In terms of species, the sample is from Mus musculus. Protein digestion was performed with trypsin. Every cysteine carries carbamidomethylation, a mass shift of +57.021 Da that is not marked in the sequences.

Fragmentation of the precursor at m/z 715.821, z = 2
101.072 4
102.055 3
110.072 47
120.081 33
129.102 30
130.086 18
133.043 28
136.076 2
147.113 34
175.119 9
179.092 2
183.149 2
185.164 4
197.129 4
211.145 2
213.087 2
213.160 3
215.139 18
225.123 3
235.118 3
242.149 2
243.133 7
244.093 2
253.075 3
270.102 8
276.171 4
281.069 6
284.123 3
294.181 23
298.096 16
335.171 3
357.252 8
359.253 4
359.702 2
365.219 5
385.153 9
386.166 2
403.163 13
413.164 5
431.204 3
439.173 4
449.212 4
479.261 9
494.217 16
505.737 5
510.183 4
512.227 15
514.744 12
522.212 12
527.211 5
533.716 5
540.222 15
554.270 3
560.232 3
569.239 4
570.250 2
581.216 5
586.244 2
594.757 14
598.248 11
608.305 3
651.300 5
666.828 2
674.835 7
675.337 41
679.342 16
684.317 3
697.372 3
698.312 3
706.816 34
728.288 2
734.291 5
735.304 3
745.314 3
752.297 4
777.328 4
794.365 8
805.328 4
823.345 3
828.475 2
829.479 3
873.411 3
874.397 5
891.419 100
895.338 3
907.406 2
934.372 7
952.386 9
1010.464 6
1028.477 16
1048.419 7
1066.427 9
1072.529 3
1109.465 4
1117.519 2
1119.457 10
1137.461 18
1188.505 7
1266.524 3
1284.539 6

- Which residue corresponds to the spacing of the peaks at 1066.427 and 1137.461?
  A difference of 71.034 is observed; it matches alanine (A), residue mass 71.037.

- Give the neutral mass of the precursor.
  Using (m/z − 1.00728) × 2, the mass is 1429.627 Da.

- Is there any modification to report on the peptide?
  None to report.

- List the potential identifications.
  ELCHPDAENAFK
Assignment confidence: 99%

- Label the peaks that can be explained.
  a1 (102.06) | H immonium (110.07) | F immonium (120.08) | y1-H2O (129.10) | y1-NH3 (130.09) | C(cam) immonium (133.04) | y1 (147.11) | int. PD (213.09) | a2 (215.14) | b2-H2O (225.12) | int. HP (235.12) | b2 (243.13) | int. EN (244.09) | int. CH-CO (270.10) | y2-H2O (276.17) | int. PDA (284.12) | y2 (294.18) | int. CH (298.10) | y3 (365.22) | b3-H2O (385.15) | int. AENA (386.17) | b3 (403.16) | int. PDAE (413.16) | y4 (479.26) | y9-H2O++ (505.74) | a4 (512.23) | y9++ (514.74) | b4-H2O (522.21) | int. PDAEN (527.21) | b9++ (533.72) | b4 (540.22) | b10-H2O++ (560.23) | b10++ (569.24) | y10-NH3++ (586.24) | y10++ (594.76) | int. PDAENA (598.25) | y5 (608.31) | y11++ (651.30) | y6 (679.34) | p-H2O++ (706.82) | b6-H2O (734.29) | b6 (752.30) | y7 (794.37) | b7-H2O (805.33) | b7 (823.35) | y8-H2O (873.41) | y8-NH3 (874.40) | y8 (891.42) | b8-H2O (934.37) | b8 (952.39) | y9-H2O (1010.46) | y9 (1028.48) | b9-H2O (1048.42) | b9 (1066.43) | a10 (1109.47) | b10-H2O (1119.46) | b10 (1137.46) | y10 (1188.51) | b11-H2O (1266.52) | b11 (1284.54)

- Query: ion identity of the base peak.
  At m/z 891.419: y8, corresponding to the last 8 residues (PDAENAFK), charge 1+.